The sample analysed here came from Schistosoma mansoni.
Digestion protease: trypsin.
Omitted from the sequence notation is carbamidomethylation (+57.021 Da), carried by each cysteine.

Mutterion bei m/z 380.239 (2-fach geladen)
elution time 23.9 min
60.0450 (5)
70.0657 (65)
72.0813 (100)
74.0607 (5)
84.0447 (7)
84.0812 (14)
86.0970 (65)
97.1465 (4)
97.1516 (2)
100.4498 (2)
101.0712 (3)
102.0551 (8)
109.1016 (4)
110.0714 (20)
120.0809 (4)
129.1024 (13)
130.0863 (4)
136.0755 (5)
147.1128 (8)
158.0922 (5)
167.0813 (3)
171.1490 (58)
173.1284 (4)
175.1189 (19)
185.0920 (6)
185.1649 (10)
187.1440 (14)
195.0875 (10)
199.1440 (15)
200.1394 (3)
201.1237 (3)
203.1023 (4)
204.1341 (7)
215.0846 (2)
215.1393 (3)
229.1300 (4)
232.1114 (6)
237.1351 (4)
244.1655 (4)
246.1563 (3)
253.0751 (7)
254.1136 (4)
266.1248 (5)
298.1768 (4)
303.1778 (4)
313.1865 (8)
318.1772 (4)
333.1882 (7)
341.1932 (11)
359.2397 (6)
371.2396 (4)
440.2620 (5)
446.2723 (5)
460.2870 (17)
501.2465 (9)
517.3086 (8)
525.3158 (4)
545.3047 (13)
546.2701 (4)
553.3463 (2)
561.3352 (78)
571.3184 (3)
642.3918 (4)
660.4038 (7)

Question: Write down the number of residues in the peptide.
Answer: The peptide is 7 residues long.

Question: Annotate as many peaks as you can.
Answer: 72.0813 -> immonium V, 74.0607 -> immonium T, 86.0970 -> immonium L/I, 158.0922 -> y1-NH3, 171.1490 -> a2, 173.1284 -> int. VT-CO, 175.1189 -> y1, 185.0920 -> int. TT-H2O, 187.1440 -> int. TI-CO, 199.1440 -> b2, 201.1237 -> int. VT, 203.1023 -> int. TT, 215.1393 -> int. TI, 229.1300 -> y2-NH3, 246.1563 -> y2, 359.2397 -> y3, 460.2870 -> y4, 561.3352 -> y5, 642.3918 -> y6-H2O, 660.4038 -> y6

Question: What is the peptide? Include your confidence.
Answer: VVTTIAR
Confidence: very strong
Close rivals: none

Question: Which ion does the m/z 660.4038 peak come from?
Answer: m/z 660.4038 corresponds to y6, i.e. the last 6 residues (VTTIAR), charge 1+.

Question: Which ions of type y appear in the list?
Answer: y1, y2, y3, y4, y5 and y6.